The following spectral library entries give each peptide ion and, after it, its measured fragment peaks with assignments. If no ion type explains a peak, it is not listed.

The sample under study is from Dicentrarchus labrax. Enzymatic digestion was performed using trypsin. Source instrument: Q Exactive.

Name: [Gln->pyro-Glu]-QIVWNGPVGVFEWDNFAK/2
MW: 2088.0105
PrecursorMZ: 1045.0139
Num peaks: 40
147.11 7 y1
155.08 5 int GP
159.09 100 imm. W
197.13 3 a2
218.15 12 y2
230.08 6 int DN
254.15 10 int GPV
258.16 3 int VW-CO
277.12 3 int FE
286.16 14 int VW
296.20 3 a3
301.13 21 int WN
324.19 8 b3
353.22 5 int PVGV
358.15 10 int WNG
365.22 12 y3
368.19 5 int NGPV
377.15 5 int DNF
400.20 9 int VWN
457.22 5 int VWNG
462.23 5 y4-NH3
479.26 26 y4
482.28 7 a4
510.27 20 b4
594.29 22 y5
624.32 4 b5
681.33 32 b6
780.37 27 y6
891.40 4 y7-H2O
909.41 17 y7
1056.48 48 y8
1155.55 12 y9
1212.57 49 y10
1311.64 8 y11
1408.69 19 y12
1409.69 20 y12 isotope
1465.71 29 y13
1562.72 6 y14-NH3
1579.75 6 y14
1580.76 7 y14 isotope
Certainty: near certain, 99%